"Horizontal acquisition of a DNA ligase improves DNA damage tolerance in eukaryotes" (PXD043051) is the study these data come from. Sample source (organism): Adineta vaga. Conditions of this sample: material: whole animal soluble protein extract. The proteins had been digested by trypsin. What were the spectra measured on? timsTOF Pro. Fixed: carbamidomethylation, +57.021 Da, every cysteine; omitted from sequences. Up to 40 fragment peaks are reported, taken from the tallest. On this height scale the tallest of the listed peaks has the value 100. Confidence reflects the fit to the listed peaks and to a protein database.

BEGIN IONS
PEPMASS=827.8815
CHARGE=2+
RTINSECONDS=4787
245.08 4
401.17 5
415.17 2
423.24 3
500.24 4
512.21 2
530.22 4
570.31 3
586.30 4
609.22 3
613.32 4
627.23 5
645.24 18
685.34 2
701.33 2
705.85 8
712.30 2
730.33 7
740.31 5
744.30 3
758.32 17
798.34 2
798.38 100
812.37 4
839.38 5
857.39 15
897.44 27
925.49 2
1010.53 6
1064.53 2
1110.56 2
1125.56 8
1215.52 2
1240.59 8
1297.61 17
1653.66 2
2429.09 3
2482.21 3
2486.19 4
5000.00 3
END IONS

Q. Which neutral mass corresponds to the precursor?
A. Neutral mass: 1653.748 Da; formula: (m/z − 1.00728) × 2.

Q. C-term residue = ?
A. R, arginine.

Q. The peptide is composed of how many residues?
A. It has 14 residues.

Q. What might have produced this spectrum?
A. DEIGDDLVPDYFTR
ID confidence: fairly confident

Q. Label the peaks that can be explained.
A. 245.08: b2; 401.17: int. IGDD; 423.24: y3; 530.22: b5; 586.30: y4; 627.23: b6-H2O; 645.24: b6; 701.33: y5; 705.85: y12 2+; 730.33: a7; 740.31: b7-H2O; 758.32: b7; 798.38: y6; 839.38: b8-H2O; 857.39: b8; 897.44: y7; 1010.53: y8; 1125.56: y9; 1240.59: y10; 1297.61: y11